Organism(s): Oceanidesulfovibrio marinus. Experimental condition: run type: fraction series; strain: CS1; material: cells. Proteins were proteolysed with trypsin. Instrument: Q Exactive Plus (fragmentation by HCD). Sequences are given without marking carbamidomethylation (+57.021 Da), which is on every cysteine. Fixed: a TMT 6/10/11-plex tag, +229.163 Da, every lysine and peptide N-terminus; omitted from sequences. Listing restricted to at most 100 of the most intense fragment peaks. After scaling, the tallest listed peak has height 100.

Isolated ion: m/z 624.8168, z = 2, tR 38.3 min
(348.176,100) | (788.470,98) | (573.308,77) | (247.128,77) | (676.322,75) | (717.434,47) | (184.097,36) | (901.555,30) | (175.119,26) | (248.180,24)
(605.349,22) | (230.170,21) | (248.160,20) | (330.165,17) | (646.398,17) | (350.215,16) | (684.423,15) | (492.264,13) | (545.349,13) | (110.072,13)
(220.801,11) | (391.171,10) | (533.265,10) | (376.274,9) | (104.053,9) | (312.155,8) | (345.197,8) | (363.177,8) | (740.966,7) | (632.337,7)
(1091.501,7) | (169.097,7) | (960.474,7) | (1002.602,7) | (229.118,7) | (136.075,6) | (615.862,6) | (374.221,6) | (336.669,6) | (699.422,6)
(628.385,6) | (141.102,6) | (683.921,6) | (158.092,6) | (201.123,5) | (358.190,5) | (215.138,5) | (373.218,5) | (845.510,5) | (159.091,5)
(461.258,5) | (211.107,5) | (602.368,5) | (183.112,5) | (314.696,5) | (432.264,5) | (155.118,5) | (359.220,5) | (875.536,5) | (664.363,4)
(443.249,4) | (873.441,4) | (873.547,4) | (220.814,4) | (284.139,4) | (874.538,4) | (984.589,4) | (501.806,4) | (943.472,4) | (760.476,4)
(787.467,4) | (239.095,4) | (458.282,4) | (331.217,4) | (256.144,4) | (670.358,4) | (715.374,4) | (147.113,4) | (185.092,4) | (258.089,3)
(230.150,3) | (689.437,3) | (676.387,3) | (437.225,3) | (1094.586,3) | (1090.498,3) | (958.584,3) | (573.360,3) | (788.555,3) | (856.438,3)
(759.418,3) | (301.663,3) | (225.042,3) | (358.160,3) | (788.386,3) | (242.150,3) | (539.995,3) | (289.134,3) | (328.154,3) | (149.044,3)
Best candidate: DLDPWSMR
How sure: very high
Mods: only the fixed ones; Monoisotopic mass: 1247.6171 Da; Error: +1.5 ppm; Backbone bonds with an ion: 7 of 7; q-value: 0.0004; Residues whose order the peaks leave open: none
Assigned peaks: 175.119 [y1], 676.322 [y5], 345.197 [b1], 458.282 [b2], 573.308 [b3], 670.358 [b4], 856.438 [b5], 943.472 [b6], 158.092 [y1-NH3], 289.134 [y2-NH3], 104.053 [imm. M], 159.091 [imm. W], 230.170 [cleaved tag]